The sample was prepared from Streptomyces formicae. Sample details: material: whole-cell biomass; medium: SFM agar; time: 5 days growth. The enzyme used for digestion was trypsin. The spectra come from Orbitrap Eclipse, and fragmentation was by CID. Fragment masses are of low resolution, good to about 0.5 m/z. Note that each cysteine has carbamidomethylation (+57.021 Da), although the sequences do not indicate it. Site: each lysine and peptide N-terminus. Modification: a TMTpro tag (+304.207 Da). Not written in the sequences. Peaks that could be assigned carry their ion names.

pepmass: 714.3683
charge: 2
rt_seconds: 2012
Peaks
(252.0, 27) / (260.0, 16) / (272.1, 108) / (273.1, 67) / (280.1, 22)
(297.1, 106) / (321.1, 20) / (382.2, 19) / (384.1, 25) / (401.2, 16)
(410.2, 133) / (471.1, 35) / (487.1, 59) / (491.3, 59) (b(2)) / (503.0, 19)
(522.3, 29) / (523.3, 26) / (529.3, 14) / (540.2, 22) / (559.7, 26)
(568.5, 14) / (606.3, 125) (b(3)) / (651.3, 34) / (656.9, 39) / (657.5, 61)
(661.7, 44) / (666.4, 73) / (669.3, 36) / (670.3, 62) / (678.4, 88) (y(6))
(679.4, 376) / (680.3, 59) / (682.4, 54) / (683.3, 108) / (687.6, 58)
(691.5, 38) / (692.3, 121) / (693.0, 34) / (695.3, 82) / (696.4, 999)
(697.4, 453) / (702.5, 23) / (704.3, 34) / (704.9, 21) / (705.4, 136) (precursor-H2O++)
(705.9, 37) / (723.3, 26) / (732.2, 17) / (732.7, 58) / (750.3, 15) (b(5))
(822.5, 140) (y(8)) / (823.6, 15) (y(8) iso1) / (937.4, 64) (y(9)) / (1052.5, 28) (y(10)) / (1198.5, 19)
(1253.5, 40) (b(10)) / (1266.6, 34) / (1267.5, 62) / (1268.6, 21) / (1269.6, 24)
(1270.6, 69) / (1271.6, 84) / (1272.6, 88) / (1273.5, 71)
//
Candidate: ADDSGTTTTVR
Conf.: 0.90
Modified residues: only the fixed ones
Elemental formula: C51[13C]7H99N15[15N]2O24
Calculated monoisotopic mass: 1426.7224 Da
Mass error: -0.3 ppm
Matched intensity: 14%
Bonds covered: 5 of 10
Protein match: Alpha-mannosidase (KY5_7387, A0A291QLT5)
Residues: 850-860
Organism: Streptomyces formicae
Stretches of unproven order: S4-G5, T6-V10